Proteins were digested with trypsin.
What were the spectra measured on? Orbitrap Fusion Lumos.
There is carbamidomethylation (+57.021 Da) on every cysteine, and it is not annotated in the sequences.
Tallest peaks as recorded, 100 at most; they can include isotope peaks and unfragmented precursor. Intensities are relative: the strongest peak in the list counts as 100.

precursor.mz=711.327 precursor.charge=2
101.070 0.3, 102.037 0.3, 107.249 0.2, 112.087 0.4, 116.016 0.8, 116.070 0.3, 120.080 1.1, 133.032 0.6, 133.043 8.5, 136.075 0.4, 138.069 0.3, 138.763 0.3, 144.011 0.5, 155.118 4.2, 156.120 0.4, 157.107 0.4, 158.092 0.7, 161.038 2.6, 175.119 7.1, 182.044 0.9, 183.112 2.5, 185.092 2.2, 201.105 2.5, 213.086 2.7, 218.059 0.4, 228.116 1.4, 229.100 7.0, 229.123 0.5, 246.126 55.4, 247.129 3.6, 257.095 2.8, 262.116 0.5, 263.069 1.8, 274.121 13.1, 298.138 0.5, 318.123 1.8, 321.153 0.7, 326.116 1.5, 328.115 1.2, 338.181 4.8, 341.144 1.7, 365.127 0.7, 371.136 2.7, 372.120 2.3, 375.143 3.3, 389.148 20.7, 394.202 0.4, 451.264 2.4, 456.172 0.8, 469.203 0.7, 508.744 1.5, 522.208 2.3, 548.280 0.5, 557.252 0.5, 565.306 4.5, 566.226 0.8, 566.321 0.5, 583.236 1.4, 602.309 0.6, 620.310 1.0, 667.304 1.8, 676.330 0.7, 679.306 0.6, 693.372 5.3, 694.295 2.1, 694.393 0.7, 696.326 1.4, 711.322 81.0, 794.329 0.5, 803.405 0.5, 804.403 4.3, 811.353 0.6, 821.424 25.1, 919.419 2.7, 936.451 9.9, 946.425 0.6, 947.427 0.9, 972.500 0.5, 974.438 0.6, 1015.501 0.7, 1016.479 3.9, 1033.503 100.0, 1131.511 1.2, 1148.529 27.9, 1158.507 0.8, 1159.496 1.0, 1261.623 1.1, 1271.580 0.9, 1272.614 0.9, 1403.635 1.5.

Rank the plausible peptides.
CLDPDQQNLYR
ID confidence: 0.99

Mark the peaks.
mz,ion
101.07,Imm-Q
112.09,Imm-R-NH3
133.04,a1
136.08,Imm-Y
157.11,y1-H2O
158.09,y1-NH3
175.12,y1
185.09,int DP-CO
213.09,int DP
246.13,a2
247.13,a2 M+1
274.12,b2
321.15,y2-NH3
328.12,int DPD
338.18,y2
341.14,int PDQ
371.14,b3-H2O
389.15,b3
451.26,y3
456.17,int DPDQ
469.20,int PDQQ
508.74,y8-NH3 2+
548.28,y4-NH3
565.31,y4
693.37,y5
696.33,int PDQQNL
711.32,precursor 2+
804.40,y6-NH3
821.42,y6
919.42,y7-NH3
936.45,y7
1015.50,y8-H2O
1016.48,y8-NH3
1033.50,y8
1131.51,y9-NH3
1148.53,y9
1261.62,y10

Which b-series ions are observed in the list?
b2 and b3.

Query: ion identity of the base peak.
The ion observed at m/z 1033.503 is y8. It represents the last 8 residues (PDQQNLYR), charge 1+.

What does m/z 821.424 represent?
m/z 821.424 corresponds to y6, i.e. the last 6 residues (QQNLYR), charge 1+.

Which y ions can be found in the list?
y1, y2, y3, y4, y5, y6, y7, y8, y9 and y10.